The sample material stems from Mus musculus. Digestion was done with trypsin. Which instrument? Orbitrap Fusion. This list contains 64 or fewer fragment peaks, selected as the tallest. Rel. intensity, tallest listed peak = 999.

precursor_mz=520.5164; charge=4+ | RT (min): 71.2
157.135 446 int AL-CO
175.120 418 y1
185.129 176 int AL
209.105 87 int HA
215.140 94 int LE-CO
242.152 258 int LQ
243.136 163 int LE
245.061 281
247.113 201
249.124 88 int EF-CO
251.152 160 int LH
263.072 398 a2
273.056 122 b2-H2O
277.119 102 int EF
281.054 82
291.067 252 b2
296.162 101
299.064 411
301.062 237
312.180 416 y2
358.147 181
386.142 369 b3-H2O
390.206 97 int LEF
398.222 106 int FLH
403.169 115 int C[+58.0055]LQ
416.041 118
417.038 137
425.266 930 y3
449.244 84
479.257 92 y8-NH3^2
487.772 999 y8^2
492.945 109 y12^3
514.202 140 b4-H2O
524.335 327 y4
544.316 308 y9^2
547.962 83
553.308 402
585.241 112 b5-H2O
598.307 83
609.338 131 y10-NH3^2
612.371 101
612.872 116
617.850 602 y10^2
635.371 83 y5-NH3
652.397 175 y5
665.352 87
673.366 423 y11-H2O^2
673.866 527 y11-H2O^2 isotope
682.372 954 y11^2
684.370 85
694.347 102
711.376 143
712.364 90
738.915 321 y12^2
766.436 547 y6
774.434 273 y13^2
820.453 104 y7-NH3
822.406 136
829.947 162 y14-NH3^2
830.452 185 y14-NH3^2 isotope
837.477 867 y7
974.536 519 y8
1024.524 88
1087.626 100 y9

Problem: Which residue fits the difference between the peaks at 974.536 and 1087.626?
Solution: Between the peaks lies a gap of 113.090, matching leucine or isoleucine (L/I), for which the residue mass is 113.084.

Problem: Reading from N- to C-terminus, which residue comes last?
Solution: R, that is, arginine.

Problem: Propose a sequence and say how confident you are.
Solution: {"EC[+58.0055]LQALEFLHANQVIHR": 0.99}

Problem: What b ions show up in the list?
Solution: b2.

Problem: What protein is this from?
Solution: Serine/threonine-protein kinase PAK 2 (Pak2, Q8CIN4), residues 351 to 367.

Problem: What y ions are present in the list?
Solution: y1, y2, y3, y4, y5, y6, y7, y8, y9, y10, y11, y12 and y13.